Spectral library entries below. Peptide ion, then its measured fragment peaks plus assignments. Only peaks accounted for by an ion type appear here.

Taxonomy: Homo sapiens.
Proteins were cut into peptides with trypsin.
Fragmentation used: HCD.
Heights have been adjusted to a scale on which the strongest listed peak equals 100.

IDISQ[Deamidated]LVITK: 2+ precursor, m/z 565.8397
Peak: 197.129, Intensity: 4 int IT-18
Peak: 201.123, Intensity: 47 a2
Peak: 215.139, Intensity: 9 int IT
Peak: 217.082, Intensity: 5 int SQ[Deamidated]
Peak: 229.118, Intensity: 51 b2
Peak: 243.134, Intensity: 8 int Q[Deamidated]L
Peak: 248.161, Intensity: 26 y2
Peak: 312.153, Intensity: 4 int ISQ[Deamidated]-18
Peak: 330.166, Intensity: 19 int ISQ[Deamidated]
Peak: 342.201, Intensity: 5 b3
Peak: 361.244, Intensity: 31 y3
Peak: 429.234, Intensity: 24 b4
Peak: 445.191, Intensity: 5 int DISQ[Deamidated]
Peak: 460.313, Intensity: 14 y4
Peak: 573.397, Intensity: 18 y5
Peak: 702.442, Intensity: 19 y6
Peak: 789.472, Intensity: 100 y7
Peak: 902.548, Intensity: 89 y8
Peak: 1017.584, Intensity: 72 y9
Confidence: 99%

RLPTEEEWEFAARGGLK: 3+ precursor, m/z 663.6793
Peak: 102.055, Intensity: 42 Imm-E
Peak: 115.087, Intensity: 20 int AA-28
Peak: 120.081, Intensity: 53 Imm-F
Peak: 129.103, Intensity: 35 y1-18
Peak: 130.086, Intensity: 34 y1-17
Peak: 143.082, Intensity: 16 int AA
Peak: 147.113, Intensity: 47 y1
Peak: 159.092, Intensity: 100 Imm-W
Peak: 260.197, Intensity: 6 y2
Peak: 270.192, Intensity: 11 b2
Peak: 316.130, Intensity: 8 int EW
Peak: 374.240, Intensity: 6 y4
Peak: 410.246, Intensity: 24 y8^2
Peak: 465.764, Intensity: 6 y9-18^2
Peak: 468.292, Intensity: 6 b4
Peak: 474.767, Intensity: 10 y9^2
Peak: 521.253, Intensity: 10 b8^2
Peak: 567.807, Intensity: 22 y10^2
Peak: 585.777, Intensity: 7 b9^2
Peak: 597.336, Intensity: 25 b5
Peak: 601.379, Intensity: 24 y6
Peak: 632.326, Intensity: 6 y11^2
Peak: 657.676, Intensity: 18 prec-18^3
Peak: 672.416, Intensity: 41 y7
Peak: 698.385, Intensity: 6 a6
Peak: 726.378, Intensity: 31 b6
Peak: 802.452, Intensity: 10 y8-17
Peak: 808.397, Intensity: 7 b13^2
Peak: 819.485, Intensity: 65 y8
Peak: 827.428, Intensity: 13 a7
Peak: 855.421, Intensity: 97 b7
Peak: 865.422, Intensity: 15 b15^2
Peak: 907.964, Intensity: 20 y16-18^2
Peak: 921.962, Intensity: 26 b16^2
Peak: 930.518, Intensity: 9 y9-18
Peak: 931.492, Intensity: 10 y9-17
Peak: 948.528, Intensity: 44 y9
Peak: 1041.495, Intensity: 31 b8
Peak: 1134.616, Intensity: 10 y10
Peak: 1170.540, Intensity: 26 b9
Confidence: 99%